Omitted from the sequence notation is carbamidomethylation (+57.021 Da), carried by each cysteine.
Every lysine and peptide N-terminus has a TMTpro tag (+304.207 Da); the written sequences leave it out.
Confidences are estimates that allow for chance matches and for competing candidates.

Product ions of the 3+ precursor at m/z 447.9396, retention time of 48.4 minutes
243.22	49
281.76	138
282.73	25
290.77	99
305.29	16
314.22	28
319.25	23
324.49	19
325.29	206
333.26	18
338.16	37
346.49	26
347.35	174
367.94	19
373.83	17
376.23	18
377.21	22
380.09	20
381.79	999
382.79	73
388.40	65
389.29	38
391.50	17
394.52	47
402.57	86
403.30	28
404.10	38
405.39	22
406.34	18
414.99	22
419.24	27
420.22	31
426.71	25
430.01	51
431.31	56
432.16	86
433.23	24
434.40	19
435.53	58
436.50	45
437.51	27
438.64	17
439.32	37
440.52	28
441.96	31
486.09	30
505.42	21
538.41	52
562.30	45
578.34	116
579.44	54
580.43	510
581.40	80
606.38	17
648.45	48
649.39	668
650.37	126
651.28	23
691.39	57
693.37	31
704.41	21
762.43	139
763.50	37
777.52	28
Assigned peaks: y2^2+ at 290.77, b4^2+ at 325.29, y3^2+ at 347.35, b5^2+ at 381.79, b3 at 578.34, b3 iso1 at 579.44, y2 at 580.43, y2 iso1 at 581.40, b4 at 649.39, b4 iso1 at 650.37, y3 at 693.37, b5 at 762.43, b5 iso1 at 763.50
Assignment: AAMALEK
Posterior probability: 85%
Could also be: anything else 15%
Monoisotopic mass: 1340.7983 Da
Precursor mass error: -1.0 ppm
Matched intensity: 64%
Protein match: Ferritin light chain (FTL, P02792)
Position in protein: 99-105
Neutral mass: 1340.797 Da

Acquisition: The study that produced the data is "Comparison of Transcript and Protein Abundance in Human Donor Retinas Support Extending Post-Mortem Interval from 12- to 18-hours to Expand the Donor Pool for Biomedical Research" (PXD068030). Sample organism: Homo sapiens. Sample conditions: material: retina (macular punch inferior to fovea); mixed in multiplex: post-mortem interval 12 h and 18 h, 7 donors; fraction: high pH fraction 26% acetonitrile. The protease here was trypsin. MS instrument: Orbitrap Eclipse | fragmentation: CID. Fragments were measured at unit resolution, so match them within 0.5 m/z.